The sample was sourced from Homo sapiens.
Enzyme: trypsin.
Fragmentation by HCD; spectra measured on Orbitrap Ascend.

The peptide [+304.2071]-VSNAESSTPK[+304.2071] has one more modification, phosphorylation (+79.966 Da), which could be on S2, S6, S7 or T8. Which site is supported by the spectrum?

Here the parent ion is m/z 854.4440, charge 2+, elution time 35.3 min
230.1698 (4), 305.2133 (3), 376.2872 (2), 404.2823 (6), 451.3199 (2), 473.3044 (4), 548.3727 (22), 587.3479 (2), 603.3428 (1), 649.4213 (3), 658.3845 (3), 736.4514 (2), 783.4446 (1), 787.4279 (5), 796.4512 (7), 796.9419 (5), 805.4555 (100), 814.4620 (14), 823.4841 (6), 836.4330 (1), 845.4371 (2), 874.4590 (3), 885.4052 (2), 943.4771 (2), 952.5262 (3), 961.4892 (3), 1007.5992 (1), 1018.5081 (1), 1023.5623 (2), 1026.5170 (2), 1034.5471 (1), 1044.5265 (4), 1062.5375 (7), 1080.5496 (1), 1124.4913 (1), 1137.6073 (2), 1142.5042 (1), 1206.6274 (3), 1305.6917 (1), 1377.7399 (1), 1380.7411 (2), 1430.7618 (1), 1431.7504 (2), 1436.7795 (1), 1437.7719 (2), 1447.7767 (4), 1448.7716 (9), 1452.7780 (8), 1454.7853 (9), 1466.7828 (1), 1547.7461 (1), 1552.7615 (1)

The modification is on S2: [+304.2071]-VS[+79.9663]NAESSTPK[+304.2071]. S2, not S6, is consistent with y(5)+ at 823.4841, y(6)+ at 952.5262 and y(7)+ at 1023.5623. S2, not S7, is consistent with y(4)+ at 736.4514, y(5)+ at 823.4841 and y(6)+ at 952.5262. y(3)+ at 649.4213, y(5)+ at 823.4841 and y(6)+ at 952.5262 can be matched with the modification on S2, but not with it on T8.

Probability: 0.99
Identified fragments: p-H3PO4++ (805.4555); y(2)+ (548.3727); b(8)-H3PO4+ (1062.5375); b(1)+ (404.2823); y(5)+ (823.4841); b(5)-H3PO4+ (787.4279); b(2)-H3PO4+ (473.3044); y(6)+ (952.5262); cleaved tag (305.2133); y(3)+ (649.4213); b(7)-H3PO4+ (961.4892); b(4)-H3PO4+ (658.3845); b(6)-H3PO4+ (874.4590); y(9)-H3PO4+ (1206.6274); y(4)+ (736.4514); y(7)+ (1023.5623); y(8)+ (1137.6073); a(1)+ (376.2872); p-H2O++ (845.4371); b(3)-H3PO4+ (587.3479); y(1)+ (451.3199); b(5)+ (885.4052); b(8)-H2O+ (1142.5042)